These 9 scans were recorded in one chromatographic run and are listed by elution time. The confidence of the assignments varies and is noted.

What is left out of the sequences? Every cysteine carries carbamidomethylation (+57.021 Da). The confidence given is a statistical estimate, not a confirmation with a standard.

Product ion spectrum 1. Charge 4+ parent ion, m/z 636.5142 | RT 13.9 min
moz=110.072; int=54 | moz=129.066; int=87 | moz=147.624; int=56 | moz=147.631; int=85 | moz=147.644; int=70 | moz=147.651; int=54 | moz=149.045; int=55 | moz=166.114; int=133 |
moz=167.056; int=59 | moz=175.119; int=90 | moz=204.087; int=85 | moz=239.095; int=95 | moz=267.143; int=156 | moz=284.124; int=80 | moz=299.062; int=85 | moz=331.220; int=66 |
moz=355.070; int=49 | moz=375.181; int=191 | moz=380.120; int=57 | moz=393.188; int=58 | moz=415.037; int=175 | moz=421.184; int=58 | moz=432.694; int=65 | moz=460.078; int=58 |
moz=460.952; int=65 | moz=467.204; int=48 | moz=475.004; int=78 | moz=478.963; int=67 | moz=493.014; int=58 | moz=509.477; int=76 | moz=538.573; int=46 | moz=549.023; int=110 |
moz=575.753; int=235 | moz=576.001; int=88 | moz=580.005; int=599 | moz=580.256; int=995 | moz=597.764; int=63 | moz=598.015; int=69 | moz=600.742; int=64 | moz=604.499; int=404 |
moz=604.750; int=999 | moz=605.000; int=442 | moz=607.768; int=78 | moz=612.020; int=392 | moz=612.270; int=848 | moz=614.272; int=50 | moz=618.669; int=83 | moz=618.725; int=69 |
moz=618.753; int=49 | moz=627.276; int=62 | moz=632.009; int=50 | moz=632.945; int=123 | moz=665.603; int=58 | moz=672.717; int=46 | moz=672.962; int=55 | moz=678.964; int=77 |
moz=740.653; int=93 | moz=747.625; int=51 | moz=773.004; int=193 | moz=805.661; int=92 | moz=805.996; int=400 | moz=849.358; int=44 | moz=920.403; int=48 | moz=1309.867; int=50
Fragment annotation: 175.119 = y1+ | 331.220 = y2+ | 166.114 = y2++ | 267.143 = y4++ | 375.181 = y6++ | 432.694 = y7++ | 665.603 = y18+++ | 805.661 = y22+++ | 604.499 = y22++++ | 129.066 = b2+ | 467.204 = y8-H2O++ | 614.272 = y10-NH3++ | 920.403 = y17-H3PO4++ | 612.020 = parent-H3PO4++++ | 632.009 = parent-H2O++++ | 110.072 = immonium H | 604.750 = y22++++ isotope | 605.000 = y22++++ 2nd isotope | 612.270 = parent-H3PO4++++ isotope
Potential peptides: {"GAPADHGPEGS[Phospho]GGERHSDTDSDRR": 0.50, "GAPADHGPEGSGGERHS[Phospho]DTDSDRR": 0.40}
Positional isomers that this scan does not fully resolve.
Observed mass: 2542.028 Da

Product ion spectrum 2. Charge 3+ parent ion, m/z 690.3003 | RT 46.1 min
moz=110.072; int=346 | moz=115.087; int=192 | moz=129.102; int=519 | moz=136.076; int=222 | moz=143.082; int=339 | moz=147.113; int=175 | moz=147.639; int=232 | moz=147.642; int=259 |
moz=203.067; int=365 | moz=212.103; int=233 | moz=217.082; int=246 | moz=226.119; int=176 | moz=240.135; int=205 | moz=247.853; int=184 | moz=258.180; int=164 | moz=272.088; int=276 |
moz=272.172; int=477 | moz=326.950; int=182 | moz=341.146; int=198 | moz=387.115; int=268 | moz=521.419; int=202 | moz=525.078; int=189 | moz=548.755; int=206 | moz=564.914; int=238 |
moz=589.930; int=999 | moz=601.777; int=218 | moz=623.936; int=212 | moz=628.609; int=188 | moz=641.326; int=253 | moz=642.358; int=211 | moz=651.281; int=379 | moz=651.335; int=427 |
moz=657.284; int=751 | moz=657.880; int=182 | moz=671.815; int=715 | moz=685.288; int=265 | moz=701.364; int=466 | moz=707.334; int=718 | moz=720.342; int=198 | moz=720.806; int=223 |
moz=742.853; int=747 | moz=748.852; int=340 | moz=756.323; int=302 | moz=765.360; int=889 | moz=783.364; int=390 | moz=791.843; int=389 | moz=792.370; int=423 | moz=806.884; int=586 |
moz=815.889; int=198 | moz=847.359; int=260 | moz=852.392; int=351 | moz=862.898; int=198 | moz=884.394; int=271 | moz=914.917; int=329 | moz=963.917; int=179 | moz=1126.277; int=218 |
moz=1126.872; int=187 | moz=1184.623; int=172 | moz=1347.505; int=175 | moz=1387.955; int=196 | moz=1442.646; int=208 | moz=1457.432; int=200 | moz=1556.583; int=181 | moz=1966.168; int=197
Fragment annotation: 272.172 = y2+ | 685.288 = y11++ | 720.806 = y12++ | 756.323 = y13++ | 791.843 = y14++ | 963.917 = y17++ | 143.082 = b2+ | 671.815 = y12-H3PO4++ | 707.334 = y13-H3PO4++ | 742.853 = y14-H3PO4++ | 806.884 = y15-H3PO4++ | 847.359 = y15-NH3++ | 914.917 = y17-H3PO4++ | 212.103 = b3-H2O+ | 341.146 = b4-H2O+ | 115.087 = a2+
Potential peptides: {"AASEQAAANSNSRDS[Phospho]WAPR": 0.60, "AASEQAAANSNS[Phospho]RDSWAPR": 0.15, "AASEQAAANS[Phospho]NSRDSWAPR": 0.15}
Positional isomers that this scan does not fully resolve.
Observed mass: 2067.879 Da

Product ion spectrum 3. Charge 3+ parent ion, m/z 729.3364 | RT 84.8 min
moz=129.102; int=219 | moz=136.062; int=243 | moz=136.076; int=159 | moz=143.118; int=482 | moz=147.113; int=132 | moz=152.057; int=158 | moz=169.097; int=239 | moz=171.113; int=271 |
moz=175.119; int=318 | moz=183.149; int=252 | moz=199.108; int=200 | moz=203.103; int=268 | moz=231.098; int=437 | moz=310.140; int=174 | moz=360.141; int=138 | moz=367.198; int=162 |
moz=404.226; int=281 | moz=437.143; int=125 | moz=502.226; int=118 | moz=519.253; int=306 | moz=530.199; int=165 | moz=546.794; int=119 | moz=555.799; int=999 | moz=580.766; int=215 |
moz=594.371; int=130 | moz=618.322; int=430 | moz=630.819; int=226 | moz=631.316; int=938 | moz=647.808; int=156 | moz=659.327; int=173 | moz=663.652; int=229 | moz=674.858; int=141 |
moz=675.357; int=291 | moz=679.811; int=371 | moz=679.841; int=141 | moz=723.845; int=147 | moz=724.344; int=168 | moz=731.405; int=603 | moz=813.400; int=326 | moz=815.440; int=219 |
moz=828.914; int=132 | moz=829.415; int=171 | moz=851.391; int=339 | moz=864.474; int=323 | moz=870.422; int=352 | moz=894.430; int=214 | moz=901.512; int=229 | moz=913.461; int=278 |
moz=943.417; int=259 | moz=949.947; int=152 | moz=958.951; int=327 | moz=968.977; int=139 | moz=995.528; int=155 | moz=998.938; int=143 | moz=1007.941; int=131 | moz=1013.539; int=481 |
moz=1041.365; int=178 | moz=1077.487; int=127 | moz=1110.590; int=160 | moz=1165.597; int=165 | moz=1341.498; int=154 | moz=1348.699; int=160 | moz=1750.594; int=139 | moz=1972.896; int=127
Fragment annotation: 175.119 = y1+ | 631.316 = y6+ | 815.440 = y8+ | 1013.539 = y10+ | 1110.590 = y11+ | 555.799 = y11++ | 995.528 = y10-H2O+ | 546.794 = y11-H2O++ | 367.198 = int PPTA
Potential peptides: {"QSSHSDLGPS[Phospho]PPTALPSSANR": 0.25, "QSSHS[Phospho]DLGPSPPTALPSSANR": 0.25, "QS[Phospho]SHSDLGPSPPTALPSSANR": 0.20, "QSS[Phospho]HSDLGPSPPTALPSSANR": 0.20}
Positional isomers that this scan does not fully resolve.
Observed mass: 2184.987 Da
Probably mixed in: AVETEDNRSS[Phospho]DGILVDASAR (3+), giving 171.113 = b2+ | 404.226 = y4+ | 519.253 = y5+ | 618.322 = y6+ | 731.405 = y7+ | 901.512 = y9+ | 1341.498 = b12+

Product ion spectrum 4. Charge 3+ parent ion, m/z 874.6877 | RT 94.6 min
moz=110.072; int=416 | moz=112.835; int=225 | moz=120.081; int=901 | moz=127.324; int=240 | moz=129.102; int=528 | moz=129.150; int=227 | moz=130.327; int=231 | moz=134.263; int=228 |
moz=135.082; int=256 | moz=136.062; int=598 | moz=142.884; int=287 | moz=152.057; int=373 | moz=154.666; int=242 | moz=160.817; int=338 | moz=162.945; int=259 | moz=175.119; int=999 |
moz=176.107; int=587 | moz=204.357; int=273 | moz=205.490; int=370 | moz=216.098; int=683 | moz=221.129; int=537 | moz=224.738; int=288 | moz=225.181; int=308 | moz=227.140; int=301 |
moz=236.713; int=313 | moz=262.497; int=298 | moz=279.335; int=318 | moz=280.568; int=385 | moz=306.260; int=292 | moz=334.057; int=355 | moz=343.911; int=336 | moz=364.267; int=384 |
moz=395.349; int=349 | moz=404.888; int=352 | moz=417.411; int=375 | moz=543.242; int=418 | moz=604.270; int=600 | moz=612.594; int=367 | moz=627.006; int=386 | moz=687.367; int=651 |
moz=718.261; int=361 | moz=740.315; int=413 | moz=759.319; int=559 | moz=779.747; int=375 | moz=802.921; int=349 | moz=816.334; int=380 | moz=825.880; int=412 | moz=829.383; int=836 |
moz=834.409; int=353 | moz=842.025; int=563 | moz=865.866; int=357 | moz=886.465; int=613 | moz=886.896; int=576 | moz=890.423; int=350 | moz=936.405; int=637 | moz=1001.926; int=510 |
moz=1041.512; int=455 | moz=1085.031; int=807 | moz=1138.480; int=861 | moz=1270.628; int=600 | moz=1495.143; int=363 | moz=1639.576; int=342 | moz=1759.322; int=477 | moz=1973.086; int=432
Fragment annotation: 175.119 = y1+ | 936.405 = y8+ | 604.270 = y10++ | 829.383 = y14++ | 886.896 = y15++ | 1001.926 = y17++ | 1138.480 = y20-H3PO4++ | 221.129 = a2+ | 842.025 = parent-H3PO4+++ | 110.072 = immonium H | 120.081 = immonium F
Potential peptides: {"FTGS[Phospho]FDDDAEIHRDPYGEEADR": 0.80, "FT[Phospho]GSFDDDAEIHRDPYGEEADR": 0.10}
Positional isomers that this scan does not fully resolve.
Observed mass: 2621.041 Da

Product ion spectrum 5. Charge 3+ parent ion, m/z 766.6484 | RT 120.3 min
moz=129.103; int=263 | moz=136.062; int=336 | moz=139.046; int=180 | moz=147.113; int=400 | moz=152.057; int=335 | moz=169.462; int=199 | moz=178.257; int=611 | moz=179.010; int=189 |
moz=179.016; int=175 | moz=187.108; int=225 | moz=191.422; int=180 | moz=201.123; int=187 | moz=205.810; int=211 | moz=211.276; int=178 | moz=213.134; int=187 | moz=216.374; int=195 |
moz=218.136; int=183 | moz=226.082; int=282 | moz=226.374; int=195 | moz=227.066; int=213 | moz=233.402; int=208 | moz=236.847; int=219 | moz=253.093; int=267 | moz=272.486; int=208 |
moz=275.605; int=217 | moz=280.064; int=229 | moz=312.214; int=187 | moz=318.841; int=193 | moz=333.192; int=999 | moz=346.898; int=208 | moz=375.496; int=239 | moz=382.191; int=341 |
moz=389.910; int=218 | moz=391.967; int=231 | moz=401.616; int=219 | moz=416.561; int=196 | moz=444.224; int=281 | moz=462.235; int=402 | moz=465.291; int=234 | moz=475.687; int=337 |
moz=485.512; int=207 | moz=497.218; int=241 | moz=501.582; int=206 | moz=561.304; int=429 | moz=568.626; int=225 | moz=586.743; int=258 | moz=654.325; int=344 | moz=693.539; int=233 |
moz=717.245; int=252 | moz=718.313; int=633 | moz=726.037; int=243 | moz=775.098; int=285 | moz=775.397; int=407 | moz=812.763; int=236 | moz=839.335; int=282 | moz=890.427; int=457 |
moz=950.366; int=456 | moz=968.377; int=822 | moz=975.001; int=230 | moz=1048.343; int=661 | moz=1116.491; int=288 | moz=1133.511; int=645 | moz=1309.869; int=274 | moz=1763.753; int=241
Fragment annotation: 147.113 = y1+ | 333.192 = y2+ | 462.235 = y3+ | 561.304 = y4+ | 775.397 = y6+ | 890.427 = y7+ | 1133.511 = y9+ | 382.191 = b3+ | 497.218 = b4+ | 129.103 = y1-H2O+ | 444.224 = y3-H2O+ | 1116.491 = y9-NH3+ | 950.366 = y16-NH3++ | 717.245 = b6-H2O+ | 839.335 = b8-H3PO4+ | 968.377 = b9-H3PO4+ | 1048.343 = b9-H2O+
Potential peptides: {"LMHDAS[Phospho]DSEVDQDDVVEWK": 0.85, "LMHDASDS[Phospho]EVDQDDVVEWK": 0.10}
Positional isomers that this scan does not fully resolve.
Backbone bonds with an ion: 9 of 18; Observed mass: 2296.923 Da; Residues the ladder does not order: L1-H3, A5-V10, D11-Q12, D14-V15

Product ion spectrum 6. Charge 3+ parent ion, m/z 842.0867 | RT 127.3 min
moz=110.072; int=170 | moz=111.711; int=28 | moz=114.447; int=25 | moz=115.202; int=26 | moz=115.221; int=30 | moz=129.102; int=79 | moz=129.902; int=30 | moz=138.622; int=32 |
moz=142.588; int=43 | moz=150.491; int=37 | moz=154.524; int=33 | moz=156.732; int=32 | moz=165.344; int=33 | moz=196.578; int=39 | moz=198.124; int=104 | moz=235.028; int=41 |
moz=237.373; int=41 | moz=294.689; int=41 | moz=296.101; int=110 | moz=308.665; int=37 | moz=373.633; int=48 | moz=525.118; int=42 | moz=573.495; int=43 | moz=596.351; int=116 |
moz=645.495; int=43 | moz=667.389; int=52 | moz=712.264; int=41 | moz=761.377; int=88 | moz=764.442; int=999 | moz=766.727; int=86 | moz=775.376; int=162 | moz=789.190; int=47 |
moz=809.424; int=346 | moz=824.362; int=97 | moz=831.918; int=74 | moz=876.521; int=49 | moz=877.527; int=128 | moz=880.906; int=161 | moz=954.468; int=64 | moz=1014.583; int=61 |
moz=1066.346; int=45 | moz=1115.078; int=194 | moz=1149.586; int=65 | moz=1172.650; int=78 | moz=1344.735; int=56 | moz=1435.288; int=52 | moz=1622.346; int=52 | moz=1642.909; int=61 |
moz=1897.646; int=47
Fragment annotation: 596.351 = y6+ | 667.389 = y7+ | 764.442 = y8+ | 877.527 = y9+ | 1014.583 = y10+ | 1172.650 = y12+ | 1344.735 = y14+ | 1642.909 = y17+ | 1115.078 = y22++ | 296.101 = b2+ | 824.362 = b15++ | 880.906 = b16++ | 1149.586 = y23-H3PO4++ | 198.124 = b2-H3PO4+ | 954.468 = b9-H3PO4+ | 775.376 = b15-H3PO4++ | 831.918 = b16-H3PO4++ | 809.424 = parent-H3PO4+++ | 110.072 = immonium H
Potential peptides: {"KS[Phospho]PTMEQAVQTASAHLPAPAPVGR": 0.90}
Backbone bonds with an ion: 9 of 23; Observed mass: 2523.238 Da; Residues the ladder does not order: K1-S2, P3-Q7, A8-Q10, T11-A12, S13-A14, P19-R24

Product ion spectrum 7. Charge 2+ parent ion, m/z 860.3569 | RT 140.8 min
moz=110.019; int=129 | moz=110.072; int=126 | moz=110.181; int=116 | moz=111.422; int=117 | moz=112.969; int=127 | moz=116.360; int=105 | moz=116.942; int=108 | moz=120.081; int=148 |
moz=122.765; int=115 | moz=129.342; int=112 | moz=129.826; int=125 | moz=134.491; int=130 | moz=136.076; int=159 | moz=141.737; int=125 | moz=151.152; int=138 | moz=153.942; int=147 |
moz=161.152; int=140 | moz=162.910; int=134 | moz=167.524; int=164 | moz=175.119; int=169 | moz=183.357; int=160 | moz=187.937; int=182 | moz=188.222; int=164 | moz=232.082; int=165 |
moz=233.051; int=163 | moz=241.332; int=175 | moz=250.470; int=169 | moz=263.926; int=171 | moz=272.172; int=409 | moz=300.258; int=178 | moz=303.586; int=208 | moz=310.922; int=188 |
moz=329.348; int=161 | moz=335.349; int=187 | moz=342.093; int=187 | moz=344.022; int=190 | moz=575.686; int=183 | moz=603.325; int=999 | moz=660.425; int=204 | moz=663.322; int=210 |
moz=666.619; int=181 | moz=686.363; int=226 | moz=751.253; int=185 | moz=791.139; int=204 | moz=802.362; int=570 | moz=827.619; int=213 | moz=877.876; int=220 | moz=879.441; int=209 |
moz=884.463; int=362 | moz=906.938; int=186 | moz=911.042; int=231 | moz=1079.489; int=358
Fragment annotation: 175.119 = y1+ | 272.172 = y2+ | 603.325 = y5+ | 1079.489 = y9+ | 686.363 = y6-H3PO4+ | 884.463 = y8-H3PO4+ | 120.081 = immonium F
Potential peptides: {"LSGDTS[Phospho]PPTT[Phospho]PSFPR": 0.60, "LS[Phospho]GDTSPPTT[Phospho]PSFPR": 0.10, "LSGDT[Phospho]SPPTT[Phospho]PSFPR": 0.10}
Positional isomers that this scan does not fully resolve.
Observed mass: 1718.699 Da

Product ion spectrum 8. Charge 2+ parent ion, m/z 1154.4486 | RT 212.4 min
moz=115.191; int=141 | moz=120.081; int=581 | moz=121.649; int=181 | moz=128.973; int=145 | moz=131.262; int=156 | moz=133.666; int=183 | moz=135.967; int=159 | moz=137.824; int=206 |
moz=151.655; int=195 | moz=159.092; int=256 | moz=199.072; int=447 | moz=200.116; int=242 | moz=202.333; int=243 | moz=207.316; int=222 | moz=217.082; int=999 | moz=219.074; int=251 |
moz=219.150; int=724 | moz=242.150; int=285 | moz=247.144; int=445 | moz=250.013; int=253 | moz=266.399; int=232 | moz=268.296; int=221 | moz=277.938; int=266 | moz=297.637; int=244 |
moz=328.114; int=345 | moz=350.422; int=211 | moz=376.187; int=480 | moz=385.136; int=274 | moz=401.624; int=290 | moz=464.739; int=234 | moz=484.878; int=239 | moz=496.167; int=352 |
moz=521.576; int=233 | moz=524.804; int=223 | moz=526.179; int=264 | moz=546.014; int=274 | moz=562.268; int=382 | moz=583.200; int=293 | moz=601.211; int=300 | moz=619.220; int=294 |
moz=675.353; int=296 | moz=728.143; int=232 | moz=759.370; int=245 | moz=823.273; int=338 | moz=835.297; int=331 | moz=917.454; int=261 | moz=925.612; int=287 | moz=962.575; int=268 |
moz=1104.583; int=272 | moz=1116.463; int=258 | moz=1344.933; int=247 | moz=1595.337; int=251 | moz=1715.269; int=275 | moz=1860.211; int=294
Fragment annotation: 247.144 = b2+ | 376.187 = b3+ | 562.268 = b4+ | 675.353 = b5+ | 917.454 = b7+ | 217.082 = y2-H3PO4+ | 619.220 = y6-H3PO4+ | 835.297 = y8-H3PO4+ | 219.150 = a2+ | 120.081 = immonium F | 159.092 = immonium W
Potential peptides: {"FVEWLQNAEEESESEGEES[Phospho]": 0.75, "FVEWLQNAEEESES[Phospho]EGEES": 0.15}
Positional isomers that this scan does not fully resolve.
Observed mass: 2306.883 Da

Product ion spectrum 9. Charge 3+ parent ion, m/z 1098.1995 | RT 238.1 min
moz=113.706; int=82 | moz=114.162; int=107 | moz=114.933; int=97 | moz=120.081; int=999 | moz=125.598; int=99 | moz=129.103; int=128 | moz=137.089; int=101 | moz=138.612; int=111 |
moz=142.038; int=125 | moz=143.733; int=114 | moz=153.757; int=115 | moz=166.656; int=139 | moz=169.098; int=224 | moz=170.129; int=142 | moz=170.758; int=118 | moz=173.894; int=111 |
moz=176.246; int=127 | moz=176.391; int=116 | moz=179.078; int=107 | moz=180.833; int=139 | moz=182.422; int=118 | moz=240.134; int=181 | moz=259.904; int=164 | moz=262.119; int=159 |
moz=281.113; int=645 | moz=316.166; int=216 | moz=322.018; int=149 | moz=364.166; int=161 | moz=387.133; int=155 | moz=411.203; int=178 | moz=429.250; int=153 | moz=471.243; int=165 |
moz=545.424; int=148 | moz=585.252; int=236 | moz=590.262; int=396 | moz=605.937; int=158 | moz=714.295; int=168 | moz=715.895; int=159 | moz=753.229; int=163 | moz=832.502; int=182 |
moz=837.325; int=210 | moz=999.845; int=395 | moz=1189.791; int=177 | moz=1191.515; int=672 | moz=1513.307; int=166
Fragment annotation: 364.166 = y3+ | 590.262 = y5+ | 837.325 = y7+ | 1191.515 = y11+ | 129.103 = y1-H2O+ | 240.134 = int AAP | 316.166 = int PAF | 387.133 = int CPE | 429.250 = int LPAF | 120.081 = immonium F
Potential peptides: {"QEPGS[Phospho]PPPAPLAPVLPAFLAAPGTVSCPECGK": 0.60}
Observed mass: 3291.577 Da

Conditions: The analysed material came from Mus musculus. Sample conditions: material: cerebellar neural progenitor cells (primary culture); extract: phosphopeptides. The digesting enzyme was trypsin. For these measurements the instrument was LTQ Orbitrap Elite.